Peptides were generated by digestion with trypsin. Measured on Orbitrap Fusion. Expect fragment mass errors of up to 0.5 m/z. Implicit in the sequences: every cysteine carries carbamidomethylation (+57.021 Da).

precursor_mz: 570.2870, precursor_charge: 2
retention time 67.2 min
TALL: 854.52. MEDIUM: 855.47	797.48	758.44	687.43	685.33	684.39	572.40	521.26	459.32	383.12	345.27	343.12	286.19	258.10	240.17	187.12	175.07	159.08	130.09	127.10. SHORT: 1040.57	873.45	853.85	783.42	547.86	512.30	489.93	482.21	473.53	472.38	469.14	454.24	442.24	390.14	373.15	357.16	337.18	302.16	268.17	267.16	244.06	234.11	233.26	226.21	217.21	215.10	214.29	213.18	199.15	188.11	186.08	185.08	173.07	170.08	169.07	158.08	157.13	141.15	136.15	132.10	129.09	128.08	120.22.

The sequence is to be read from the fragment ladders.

From precursor m/z 570.2870 and charge 2+, the neutral mass comes to 1138.559 Da.

In the y series, reading runs from the C-terminus and begins at water plus a proton (19.018):
y1 175.07: +156.05 = R
y ion 390.14: +215.07 = a mass that would fit K/Q + S, or N + T
y ion 521.26: +131.12 = M
y ion 684.39: +163.13 = Y
y ion 797.48: +113.09 = L/I
y ion 854.52: +57.04 = G
y ion 1040.57: +186.05 = W
Delta mass, final y ion to intact peptide (MH+): 99.00 = V

Reading the b ions from the N-terminus, with a proton (1.007) as the start:
b2 286.19: +285.18 = a mass that would fit E + R, or V + W
b3 343.12: +56.93 = G

These steps get as far as VWGLYM<215.07>R, leaving the gaps open. L stands for leucine or isoleucine, which have the same mass.

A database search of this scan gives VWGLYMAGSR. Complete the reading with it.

215.07 Da is AGS, whose residues add up to 215.091.
The peptide's calculated mass is 1138.559 Da.

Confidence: 99%
Labelled peaks: imm(Y) (136.15) | y1-H2O (157.13) | y1-NH3 (158.08) | imm(W) (159.08) | y1 (175.07) | a2 (258.10) | b2-H2O (268.17) | b2 (286.19) | y3-NH3 (302.16) | b3 (343.12) | y4-NH3 (373.15) | y4 (390.14) | y5 (521.26) | y6 (684.39) | y6 iso1 (685.33) | y7 (797.48) | y8 (854.52) | y8 iso1 (855.47) | y9 (1040.57)